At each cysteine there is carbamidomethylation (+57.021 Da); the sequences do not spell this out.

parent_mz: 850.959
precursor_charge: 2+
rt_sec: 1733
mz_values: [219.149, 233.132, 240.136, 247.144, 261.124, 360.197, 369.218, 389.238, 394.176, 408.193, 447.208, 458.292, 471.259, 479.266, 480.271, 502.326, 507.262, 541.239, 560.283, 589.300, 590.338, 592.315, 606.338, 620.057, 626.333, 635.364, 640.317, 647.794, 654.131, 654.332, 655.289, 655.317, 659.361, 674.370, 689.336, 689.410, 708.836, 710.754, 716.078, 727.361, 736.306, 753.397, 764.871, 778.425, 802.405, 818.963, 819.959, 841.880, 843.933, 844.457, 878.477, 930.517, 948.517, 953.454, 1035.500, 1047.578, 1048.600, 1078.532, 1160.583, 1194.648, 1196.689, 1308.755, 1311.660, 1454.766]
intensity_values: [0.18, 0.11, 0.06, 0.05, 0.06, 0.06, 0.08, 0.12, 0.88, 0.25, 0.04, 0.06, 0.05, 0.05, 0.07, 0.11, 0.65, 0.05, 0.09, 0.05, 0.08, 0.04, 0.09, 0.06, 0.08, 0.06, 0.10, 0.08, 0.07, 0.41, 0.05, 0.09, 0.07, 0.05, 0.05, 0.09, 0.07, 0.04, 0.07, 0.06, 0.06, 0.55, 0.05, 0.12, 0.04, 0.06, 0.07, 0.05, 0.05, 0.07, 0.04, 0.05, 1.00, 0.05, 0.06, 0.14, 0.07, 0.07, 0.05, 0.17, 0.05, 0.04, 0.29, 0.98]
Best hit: FVM[Oxidation]IFVPYWLLEK
Certainty: 0.99
Modifications: oxidation on M3
Formula: C87H125N15O18S
Bond coverage: 7 of 12
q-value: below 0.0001
From protein: NADPH-dependent 1-acyldihydroxyacetone phosphate reductase (AYR1, P40471)
Protein positions: 261-273
Organism: Saccharomyces cerevisiae
Neutral mass: 1699.903 Da
Order not fixed by the main ion series: F1-V2, P7-W9, L11-K13
Fragment ions:
389.238,y3 +LEK
502.326,y4 +L
948.517,y7 +PYW
1047.578,y8 +V
1194.648,y9 +F
1454.766,y11 +M[Oxidation]I
247.144,b2 +FV
394.176,b3 +M[Oxidation]
507.262,b4 +I
654.332,b5 +F
753.397,b6 +V
930.517,y7-H2O
219.149,a2
479.266,a4
626.333,a5
818.963,prec-CH4SO++
233.132,M[Oxidation]I-CO internal
261.124,M[Oxidation]I internal
408.193,M[Oxidation]IF internal
560.283,PYWL internal
802.405,PYWLLE internal

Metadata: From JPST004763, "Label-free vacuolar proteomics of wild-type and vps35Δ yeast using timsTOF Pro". Taxonomy: Saccharomyces cerevisiae. Experimental condition: strain: BY4741; material: isolated vacuoles; genotype: vps35 deletion; time: stationary phase. The digest was prepared with trypsin. Mass spectrometer: timsTOF Pro.